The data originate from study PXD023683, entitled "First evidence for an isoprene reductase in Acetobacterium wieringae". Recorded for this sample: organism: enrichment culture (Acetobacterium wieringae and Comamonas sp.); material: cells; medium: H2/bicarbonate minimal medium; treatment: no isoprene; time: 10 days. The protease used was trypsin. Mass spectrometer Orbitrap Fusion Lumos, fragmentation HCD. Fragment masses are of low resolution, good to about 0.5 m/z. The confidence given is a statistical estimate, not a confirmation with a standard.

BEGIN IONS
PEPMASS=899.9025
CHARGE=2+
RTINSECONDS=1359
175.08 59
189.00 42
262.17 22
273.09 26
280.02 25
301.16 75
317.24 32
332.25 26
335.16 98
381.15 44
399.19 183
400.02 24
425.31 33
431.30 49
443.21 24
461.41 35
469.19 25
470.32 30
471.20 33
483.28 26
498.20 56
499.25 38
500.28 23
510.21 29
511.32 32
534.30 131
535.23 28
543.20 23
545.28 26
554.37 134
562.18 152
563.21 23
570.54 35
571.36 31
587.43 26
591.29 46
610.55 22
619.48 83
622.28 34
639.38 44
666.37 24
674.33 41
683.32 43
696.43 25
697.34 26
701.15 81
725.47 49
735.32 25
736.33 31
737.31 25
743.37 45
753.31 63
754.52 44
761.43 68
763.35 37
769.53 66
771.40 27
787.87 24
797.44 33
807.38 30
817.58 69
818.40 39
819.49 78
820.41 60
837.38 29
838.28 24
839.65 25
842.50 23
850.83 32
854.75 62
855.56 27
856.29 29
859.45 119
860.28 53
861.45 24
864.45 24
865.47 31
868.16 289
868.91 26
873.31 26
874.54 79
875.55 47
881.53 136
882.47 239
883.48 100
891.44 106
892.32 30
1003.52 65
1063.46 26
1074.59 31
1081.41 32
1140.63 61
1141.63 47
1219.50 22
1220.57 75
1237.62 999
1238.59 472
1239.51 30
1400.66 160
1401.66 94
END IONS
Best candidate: M(+15.99)NHYPHELSGGEQQR, high, 99%
Modified residues: oxidation on M1
Formula: C74H111N25O26S
Monoisotopic mass: 1797.7853 Da
Share of listed intensity explained: 49%
Observed mass: 1797.790 Da
Order taken from the database: M1-N2, G10-E12
Matched peaks: 175.08 y1, 262.17 b2, 381.15 b3-H2O, 399.19 b3, 400.02 b3 13C, 431.30 y3, 534.30 a4, 545.28 b4-NH3, 554.37 b9-H2O++, 562.18 b4, 563.21 b4 13C, 619.48 y11++, 674.33 y6, 701.15 y12++, 743.37 y7-H2O, 761.43 y7, 874.54 y8, 875.55 y8 13C, 1003.52 y9, 1140.63 y10, 1141.63 y10 13C, 1220.57 y11-NH3, 1237.62 y11, 1238.59 y11 13C, 1400.66 y12, 1401.66 y12 13C